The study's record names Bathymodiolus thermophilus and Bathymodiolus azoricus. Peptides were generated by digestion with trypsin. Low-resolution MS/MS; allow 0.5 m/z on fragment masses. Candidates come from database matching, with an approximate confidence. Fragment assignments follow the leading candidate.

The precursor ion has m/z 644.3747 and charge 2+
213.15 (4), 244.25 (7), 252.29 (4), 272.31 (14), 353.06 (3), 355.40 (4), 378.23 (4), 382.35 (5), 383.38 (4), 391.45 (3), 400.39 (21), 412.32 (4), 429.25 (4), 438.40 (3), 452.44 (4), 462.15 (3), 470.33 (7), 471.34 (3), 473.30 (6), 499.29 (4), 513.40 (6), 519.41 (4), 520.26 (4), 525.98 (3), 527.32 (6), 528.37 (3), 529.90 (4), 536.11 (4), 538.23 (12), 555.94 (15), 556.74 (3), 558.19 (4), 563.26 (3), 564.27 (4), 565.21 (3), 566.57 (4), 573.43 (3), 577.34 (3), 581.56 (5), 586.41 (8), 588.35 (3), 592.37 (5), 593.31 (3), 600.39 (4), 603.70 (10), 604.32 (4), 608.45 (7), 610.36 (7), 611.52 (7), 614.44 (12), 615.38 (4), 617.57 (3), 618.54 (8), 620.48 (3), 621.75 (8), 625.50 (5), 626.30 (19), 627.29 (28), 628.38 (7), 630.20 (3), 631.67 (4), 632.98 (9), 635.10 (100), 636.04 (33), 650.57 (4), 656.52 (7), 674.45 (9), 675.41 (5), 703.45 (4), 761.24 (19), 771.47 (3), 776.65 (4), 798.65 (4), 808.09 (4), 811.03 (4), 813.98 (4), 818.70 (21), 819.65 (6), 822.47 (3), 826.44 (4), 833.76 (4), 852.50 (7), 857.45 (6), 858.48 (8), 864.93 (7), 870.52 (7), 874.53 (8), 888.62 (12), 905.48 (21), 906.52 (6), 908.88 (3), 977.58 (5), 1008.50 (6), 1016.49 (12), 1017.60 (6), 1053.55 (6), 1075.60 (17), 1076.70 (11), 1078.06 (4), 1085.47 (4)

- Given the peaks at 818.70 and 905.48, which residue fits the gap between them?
  Difference 86.78, in line with serine (S) (residue mass 87.03).

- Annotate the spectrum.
  213.15 (b2), 272.31 (y2), 355.40 (a4), 400.39 (y3), 452.44 (b5-H2O), 470.33 (b5), 513.40 (y4), 527.32 (b6), 538.23 (y10^2), 614.44 (y5), 615.38 (y5 iso1), 635.10 (precursor-H2O^2), 656.52 (b7-H2O), 674.45 (b7), 675.41 (b7 iso1), 761.24 (y6), 818.70 (y7), 819.65 (y7 iso1), 870.52 (b9-H2O), 888.62 (b9), 905.48 (y8), 906.52 (y8 iso1), 1016.49 (b10), 1017.60 (b10 iso1), 1075.60 (y10), 1076.70 (y10 iso1)

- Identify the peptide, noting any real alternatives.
  IVVASGFTLQPR (prob. 99%)

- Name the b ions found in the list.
  b2, b5, b6, b7, b9 and b10.

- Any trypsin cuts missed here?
  Zero.

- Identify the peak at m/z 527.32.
  That peak, m/z 527.32, is b6: the first 6 residues (IVVASG), charge 1+.